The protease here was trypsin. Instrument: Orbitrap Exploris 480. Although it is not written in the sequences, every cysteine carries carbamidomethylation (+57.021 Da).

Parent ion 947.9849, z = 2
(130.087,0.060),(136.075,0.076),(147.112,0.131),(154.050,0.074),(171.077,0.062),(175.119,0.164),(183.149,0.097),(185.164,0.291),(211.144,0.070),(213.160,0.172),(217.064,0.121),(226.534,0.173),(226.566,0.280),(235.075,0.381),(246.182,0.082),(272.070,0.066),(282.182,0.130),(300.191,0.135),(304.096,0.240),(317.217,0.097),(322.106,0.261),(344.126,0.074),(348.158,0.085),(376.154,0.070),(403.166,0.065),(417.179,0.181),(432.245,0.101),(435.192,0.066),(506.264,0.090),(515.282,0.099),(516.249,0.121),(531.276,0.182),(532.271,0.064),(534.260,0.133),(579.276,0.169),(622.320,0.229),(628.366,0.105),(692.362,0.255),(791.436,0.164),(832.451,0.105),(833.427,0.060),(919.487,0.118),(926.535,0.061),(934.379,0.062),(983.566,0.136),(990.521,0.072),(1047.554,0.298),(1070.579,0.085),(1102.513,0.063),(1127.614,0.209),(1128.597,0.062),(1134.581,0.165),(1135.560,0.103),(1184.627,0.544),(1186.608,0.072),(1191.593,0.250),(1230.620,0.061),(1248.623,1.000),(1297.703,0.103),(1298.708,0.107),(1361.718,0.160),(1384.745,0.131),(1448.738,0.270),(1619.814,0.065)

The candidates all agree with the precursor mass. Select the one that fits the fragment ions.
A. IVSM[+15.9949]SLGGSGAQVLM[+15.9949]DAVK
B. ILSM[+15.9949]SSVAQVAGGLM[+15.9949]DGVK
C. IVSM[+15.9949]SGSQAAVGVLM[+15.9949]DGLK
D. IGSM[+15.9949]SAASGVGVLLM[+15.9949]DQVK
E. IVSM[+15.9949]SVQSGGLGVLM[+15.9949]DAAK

A
Tally of matched b and y ions: 18 for A, 2 for B, 11 for C, 2 for D and 9 for E.

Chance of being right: 99%
Fragment ions:
147.112,y1
246.182,y2
317.217,y3
432.245,y4
579.276,y5
692.362,y6
791.436,y7
919.487,y8
990.521,y9
1047.554,y10
1134.581,y11
1191.593,y12
1248.623,y13
1361.718,y14
1448.738,y15
213.160,b2
300.191,b3
534.260,b5
130.087,y1-NH3
628.366,y6-CH4SO
926.535,y9-CH4SO
515.282,y10-H2O++
1070.579,y11-CH4SO
1184.627,y13-CH4SO
1230.620,y13-H2O
1297.703,y14-CH4SO
1384.745,y15-CH4SO
282.182,b3-H2O
516.249,b5-H2O
185.164,a2
506.264,a5
217.064,internal SM[+15.9949]-H2O
235.075,internal SM[+15.9949]
304.096,internal SM[+15.9949]S-H2O
322.106,internal SM[+15.9949]S
348.158,internal M[+15.9949]SL
376.154,internal LM[+15.9949]D
435.192,internal SM[+15.9949]SL
1298.708,y14-CH4SO M+1